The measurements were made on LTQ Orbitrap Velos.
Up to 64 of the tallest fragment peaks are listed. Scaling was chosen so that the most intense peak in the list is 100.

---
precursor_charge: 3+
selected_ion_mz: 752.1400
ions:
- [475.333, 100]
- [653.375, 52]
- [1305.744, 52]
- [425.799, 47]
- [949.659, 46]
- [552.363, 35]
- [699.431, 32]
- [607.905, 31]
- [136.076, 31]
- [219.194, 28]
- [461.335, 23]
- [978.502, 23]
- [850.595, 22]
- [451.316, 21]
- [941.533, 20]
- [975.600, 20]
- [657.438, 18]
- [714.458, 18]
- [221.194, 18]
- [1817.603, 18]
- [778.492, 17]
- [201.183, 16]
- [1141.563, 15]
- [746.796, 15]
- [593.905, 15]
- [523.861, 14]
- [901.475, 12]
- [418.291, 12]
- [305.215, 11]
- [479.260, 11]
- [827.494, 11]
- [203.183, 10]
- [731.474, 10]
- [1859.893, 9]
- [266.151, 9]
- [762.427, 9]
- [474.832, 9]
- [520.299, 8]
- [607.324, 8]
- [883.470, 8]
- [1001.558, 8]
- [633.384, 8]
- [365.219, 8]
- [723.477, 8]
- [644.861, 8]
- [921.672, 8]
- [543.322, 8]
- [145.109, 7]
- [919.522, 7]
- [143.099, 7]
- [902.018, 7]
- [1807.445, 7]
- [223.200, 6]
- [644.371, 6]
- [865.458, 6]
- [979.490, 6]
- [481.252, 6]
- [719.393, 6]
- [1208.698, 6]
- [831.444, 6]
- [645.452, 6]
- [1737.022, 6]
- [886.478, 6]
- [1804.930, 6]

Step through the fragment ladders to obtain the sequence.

The precursor sits at m/z 752.1400 with charge 3+, so the neutral mass is 2253.398 Da.

y ladder as read from the C-terminus, with water plus a proton (19.018) as the base:
y1 451.316: +432.298 = K(+304.21)
y2 552.363: +101.047 = T
y3 699.431: +147.068 = F
y4 827.494: +128.063 = Q
y5 941.533: +114.039 = N
y 1208.698: +267.165 = a gap, left open
y 1305.744: +97.046 = P
Intact peptide (MH+) less the final y ion: 948.66 = a gap, left open

With a proton (1.007) as the starting point, the b ladder from the N-terminus reads:
b1 418.291: +417.284 = L/I with the terminal +304.21
b2 850.595: +432.304 = K(+304.21)
b3 949.659: +99.064 = V

Result: [+304.2054]-LK[+304.2054]VP{267.165}NQFTK[+304.2054], incomplete where a mass is shown. L stands for leucine or isoleucine, which have the same mass.

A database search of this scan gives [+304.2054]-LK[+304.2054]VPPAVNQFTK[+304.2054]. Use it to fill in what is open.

PAV weighs 267.158, for the gap of 267.165.
Total: 2253.398 Da calculated, 2253.398 Da from the precursor.

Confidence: 99%
Annotated peaks: 475.333 = b3^2 | 653.375 = y9^2 | 1305.744 = y9 | 425.799 = b2^2 | 949.659 = b3 | 552.363 = y2 | 699.431 = y3 | 607.905 = b6^2 | 850.595 = b2 | 451.316 = y1 | 941.533 = y5 | 657.438 = b7^2 | 714.458 = b8^2 | 778.492 = b9^2 | 523.861 = b4^2 | 418.291 = b1 | 305.215 = intact tag | 479.260 = internal PPAVN | 827.494 = y4 | 266.151 = internal PPA | 607.324 = internal PPAVNQ | 365.219 = internal VPPA | 644.861 = y9-NH3^2 | 921.672 = a3 | 644.371 = y9-H2O^2 | 1208.698 = y8